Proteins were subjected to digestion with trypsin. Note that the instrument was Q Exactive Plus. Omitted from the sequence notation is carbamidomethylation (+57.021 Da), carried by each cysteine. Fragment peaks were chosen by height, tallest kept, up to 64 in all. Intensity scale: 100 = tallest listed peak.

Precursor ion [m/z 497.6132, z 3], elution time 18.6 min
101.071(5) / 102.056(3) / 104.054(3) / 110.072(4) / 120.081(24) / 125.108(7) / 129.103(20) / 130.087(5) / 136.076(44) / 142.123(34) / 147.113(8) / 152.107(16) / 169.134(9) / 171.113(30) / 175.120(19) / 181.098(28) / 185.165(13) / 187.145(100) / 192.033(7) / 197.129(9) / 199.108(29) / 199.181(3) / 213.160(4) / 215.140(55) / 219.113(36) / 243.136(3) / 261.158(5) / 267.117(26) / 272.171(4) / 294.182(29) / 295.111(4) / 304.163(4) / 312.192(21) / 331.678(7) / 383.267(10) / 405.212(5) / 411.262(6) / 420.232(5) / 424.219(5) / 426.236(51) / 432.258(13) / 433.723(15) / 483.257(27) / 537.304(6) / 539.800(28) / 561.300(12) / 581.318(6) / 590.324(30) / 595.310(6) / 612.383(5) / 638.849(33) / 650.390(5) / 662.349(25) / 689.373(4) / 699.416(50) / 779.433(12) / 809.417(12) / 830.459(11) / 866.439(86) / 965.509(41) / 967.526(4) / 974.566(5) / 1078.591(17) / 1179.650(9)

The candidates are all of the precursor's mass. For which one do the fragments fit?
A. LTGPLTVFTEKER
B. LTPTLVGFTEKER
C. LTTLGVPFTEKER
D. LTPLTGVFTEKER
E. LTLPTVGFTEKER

The answer is B.

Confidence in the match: 0.99
Explained peaks: a(2) 187.145; y(7) 866.439; b(2) 215.140; y(11)+++ 426.236; y(8) 965.509; y(11)++ 638.849; int TP-CO 171.113; y(10)++ 590.324; int TP 199.108; b(3)-H2O 294.182; int TP-H2O 181.098; y(9)++ 539.800; y(8)++ 483.257; y(5) 662.349; F immonium 120.081; b(3) 312.192; y(1) 175.120; y(9) 1078.591; y(7)++ 433.723; int LV-CO 185.165; y(3) 432.258; y(4) 561.300; y(6) 809.417; b(2)-H2O 197.129; y(10) 1179.650; y(5)++ 331.678; int PTLV 411.262; y(10)-H2O++ 581.318; y(6)++ 405.212; y(12)++ 689.373; y(2) 304.163; int LV 213.160; E immonium 102.056